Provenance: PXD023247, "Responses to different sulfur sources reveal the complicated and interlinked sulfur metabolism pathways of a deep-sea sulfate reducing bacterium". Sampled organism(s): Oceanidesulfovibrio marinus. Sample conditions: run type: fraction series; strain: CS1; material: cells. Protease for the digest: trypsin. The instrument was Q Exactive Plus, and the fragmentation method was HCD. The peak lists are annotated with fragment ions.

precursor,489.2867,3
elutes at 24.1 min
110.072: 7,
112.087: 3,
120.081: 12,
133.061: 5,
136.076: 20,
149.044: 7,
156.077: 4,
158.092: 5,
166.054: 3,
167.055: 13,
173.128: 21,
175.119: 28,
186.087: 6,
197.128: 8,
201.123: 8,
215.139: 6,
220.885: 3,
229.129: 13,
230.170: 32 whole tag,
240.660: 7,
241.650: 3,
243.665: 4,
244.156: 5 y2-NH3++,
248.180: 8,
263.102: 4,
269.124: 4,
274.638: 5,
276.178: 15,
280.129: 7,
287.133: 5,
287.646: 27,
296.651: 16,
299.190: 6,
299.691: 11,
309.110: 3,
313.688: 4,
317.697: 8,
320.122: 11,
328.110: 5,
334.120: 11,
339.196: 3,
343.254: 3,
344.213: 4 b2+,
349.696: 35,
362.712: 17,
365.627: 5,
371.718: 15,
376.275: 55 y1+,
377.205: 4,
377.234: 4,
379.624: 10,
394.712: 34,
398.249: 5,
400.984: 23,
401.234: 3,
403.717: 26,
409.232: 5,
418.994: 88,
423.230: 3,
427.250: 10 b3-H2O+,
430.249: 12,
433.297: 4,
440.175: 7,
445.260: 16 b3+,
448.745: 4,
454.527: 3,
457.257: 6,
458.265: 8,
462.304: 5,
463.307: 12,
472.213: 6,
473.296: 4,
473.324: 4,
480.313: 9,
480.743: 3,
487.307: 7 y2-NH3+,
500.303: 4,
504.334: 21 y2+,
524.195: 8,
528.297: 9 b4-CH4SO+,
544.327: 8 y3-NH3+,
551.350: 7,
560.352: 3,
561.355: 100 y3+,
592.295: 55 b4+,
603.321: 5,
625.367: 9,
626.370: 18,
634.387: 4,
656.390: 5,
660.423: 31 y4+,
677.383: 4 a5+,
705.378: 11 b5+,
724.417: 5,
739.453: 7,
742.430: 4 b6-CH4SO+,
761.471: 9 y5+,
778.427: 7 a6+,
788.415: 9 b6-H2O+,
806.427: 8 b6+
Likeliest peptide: [TMT6plex]-GGTM[Oxidation]ITVGQK[TMT6plex]
Match probability: 99%
Monoisotopic mass: 1464.8376 Da
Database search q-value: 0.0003
Protein: Alkyl hydroperoxide reductase C (DQK91_16965, A0A6P1ZCI2)
Residues: 36-45